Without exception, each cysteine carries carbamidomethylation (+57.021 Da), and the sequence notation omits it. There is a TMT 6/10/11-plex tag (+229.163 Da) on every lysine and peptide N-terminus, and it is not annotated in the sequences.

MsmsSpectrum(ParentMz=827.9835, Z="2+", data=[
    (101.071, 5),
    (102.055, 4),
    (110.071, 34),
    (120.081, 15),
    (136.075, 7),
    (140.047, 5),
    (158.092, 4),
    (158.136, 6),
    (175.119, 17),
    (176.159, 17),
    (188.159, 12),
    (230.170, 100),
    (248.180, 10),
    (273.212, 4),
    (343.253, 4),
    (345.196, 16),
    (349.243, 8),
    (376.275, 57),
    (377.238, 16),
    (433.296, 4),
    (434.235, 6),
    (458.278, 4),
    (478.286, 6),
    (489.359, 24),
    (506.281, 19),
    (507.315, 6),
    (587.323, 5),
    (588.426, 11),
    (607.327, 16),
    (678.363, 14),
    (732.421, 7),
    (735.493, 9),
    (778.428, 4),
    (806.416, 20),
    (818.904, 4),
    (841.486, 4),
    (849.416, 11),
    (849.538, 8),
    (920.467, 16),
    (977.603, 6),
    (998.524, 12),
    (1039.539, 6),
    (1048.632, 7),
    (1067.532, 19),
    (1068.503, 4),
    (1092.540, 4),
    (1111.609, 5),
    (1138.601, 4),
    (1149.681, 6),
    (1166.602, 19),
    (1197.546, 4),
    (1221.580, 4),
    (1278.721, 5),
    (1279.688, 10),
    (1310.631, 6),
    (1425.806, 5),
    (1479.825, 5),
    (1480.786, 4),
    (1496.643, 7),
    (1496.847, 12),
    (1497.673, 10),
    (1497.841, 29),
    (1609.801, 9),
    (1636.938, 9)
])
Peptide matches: {"FETAQNFVIK": "firm"}
Chemical formula: C72[13C]8H125N15[15N]2O20
Calculated mass: 1653.9496 Da
Precursor mass error: +1.7 ppm
Share of listed intensity explained: 58%
Backbone bonds with an ion: 9 of 9
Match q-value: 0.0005
From protein: GREB1-like protein (NEMVEDRAFT_v1g246161, A7SM94)
Position in protein: 719-728
Observed mass: 1653.952 Da
Stretches of unproven order: none
Fragment matches: imm. Q at 101.07, imm. E at 102.06, imm. F at 120.08, tag ion at 230.17, a1 at 349.24, y1 at 376.28, b1 at 377.24, a2 at 478.29, y2 at 489.36, b2 at 506.28, y3 at 588.43, b3 at 607.33, b4 at 678.36, y4 at 735.49, a5 at 778.43, b5 at 806.42, y5 at 849.54, b6 at 920.47, y6 at 977.60, a7 at 1039.54, y7 at 1048.63, b7 at 1067.53, a8 at 1138.60, y8 at 1149.68, b8 at 1166.60, y9 at 1278.72, b9 at 1279.69

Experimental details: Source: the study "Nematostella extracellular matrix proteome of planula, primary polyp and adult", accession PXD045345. This one is from Nematostella vectensis. The sample: material: decellularized mesoglea (extracellular matrix). Proteins were subjected to digestion with trypsin. Source instrument: Q Exactive.